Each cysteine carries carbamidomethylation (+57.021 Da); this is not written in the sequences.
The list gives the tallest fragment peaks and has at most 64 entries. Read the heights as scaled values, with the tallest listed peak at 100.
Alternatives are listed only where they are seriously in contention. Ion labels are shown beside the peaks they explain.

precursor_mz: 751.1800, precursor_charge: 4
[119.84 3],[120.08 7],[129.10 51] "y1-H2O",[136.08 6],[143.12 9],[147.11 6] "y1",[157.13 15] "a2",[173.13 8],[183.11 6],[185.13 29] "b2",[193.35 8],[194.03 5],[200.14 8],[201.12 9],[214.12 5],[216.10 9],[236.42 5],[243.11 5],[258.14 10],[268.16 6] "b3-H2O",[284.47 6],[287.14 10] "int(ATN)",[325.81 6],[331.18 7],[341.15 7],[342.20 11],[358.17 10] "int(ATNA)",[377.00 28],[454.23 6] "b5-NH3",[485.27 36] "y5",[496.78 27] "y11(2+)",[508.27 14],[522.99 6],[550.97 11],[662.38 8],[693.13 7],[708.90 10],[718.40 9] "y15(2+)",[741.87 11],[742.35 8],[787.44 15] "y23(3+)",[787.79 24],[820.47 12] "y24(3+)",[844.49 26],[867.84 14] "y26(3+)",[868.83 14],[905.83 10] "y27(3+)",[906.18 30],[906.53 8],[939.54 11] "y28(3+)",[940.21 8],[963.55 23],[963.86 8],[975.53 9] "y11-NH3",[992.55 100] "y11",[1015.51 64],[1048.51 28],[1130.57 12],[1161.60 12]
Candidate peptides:
  LATNAAVTVLRVDQIIMAKPAGGPKPPSGK via the M+1 peak, 0.80

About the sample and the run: Organism(s): Homo sapiens. The protease here was trypsin. Fragmentation type: HCD.